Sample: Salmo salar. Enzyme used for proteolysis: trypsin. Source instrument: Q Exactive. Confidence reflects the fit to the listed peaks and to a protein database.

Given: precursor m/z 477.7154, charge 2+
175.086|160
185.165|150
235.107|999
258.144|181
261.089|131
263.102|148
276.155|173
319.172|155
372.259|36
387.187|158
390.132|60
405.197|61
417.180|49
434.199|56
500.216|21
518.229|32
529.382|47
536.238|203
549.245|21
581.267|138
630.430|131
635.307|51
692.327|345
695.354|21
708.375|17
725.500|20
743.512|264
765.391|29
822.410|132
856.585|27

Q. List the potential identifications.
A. DFGVMEEK
Probability correct: 0.99

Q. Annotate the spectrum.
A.
235.107,a2
258.144,y2-H2O
261.089,internal-ME
263.102,b2
276.155,y2
387.187,y3-H2O
390.132,internal-MEE
405.197,y3
417.180,internal-GVME
518.229,y4-H2O
536.238,y4
635.307,y5
692.327,y6

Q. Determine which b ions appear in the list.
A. b2.

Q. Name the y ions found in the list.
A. y2, y3, y4, y5 and y6.